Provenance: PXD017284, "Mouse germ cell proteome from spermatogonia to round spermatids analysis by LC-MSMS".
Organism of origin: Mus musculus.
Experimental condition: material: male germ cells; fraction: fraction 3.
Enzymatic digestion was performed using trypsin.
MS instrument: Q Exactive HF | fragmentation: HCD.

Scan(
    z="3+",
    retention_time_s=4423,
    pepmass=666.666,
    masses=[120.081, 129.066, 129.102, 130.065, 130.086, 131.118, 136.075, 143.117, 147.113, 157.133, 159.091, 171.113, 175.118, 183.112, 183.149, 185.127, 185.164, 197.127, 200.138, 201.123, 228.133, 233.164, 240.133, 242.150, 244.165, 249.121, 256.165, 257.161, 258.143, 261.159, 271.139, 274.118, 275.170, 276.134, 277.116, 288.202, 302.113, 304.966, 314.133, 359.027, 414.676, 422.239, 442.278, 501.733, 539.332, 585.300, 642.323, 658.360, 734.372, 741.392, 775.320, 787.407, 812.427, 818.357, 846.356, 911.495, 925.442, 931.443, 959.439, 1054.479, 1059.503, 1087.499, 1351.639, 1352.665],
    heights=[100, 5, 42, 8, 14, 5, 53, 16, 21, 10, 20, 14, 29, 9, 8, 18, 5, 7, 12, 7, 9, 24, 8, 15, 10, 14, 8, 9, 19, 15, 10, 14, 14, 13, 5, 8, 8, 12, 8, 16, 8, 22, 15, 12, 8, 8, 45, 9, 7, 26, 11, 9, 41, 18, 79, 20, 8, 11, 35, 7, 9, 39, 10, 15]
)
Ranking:
1) TDDRTEGALQVAVGYFQK [99%]
PTMs: none; Formula: C87H136N24O30; Monoisotopic mass: 1996.9854 Da; Explained intensity: 68%; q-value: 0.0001; Protein match: Centromere protein I (Cenpi, Q8K1K4); Protein's organism: Mus musculus; Observed mass: 1996.976 Da
Fragment annotation:
120.081: Imm-F
129.066: int(GA)
129.102: y1-H2O
130.086: y1-NH3
136.075: Imm-Y
143.117: int(VA-CO)
147.113: y1
157.133: int(AL-CO)
171.113: int(VA)
185.127: int(AL)
200.138: int(QV-CO)
228.133: int(QV)
242.150: int(LQ)
257.161: y2-H2O
258.143: y2-NH3
275.170: y2
276.134: int(FQ)
414.676: b8-H2O²⁺
422.239: y3
585.300: y4
642.323: y5
741.392: y6
775.320: b7
812.427: y7
818.357: a8
846.356: b8
911.495: y8
931.443: a9
959.439: b9
1059.503: a10
1087.499: b10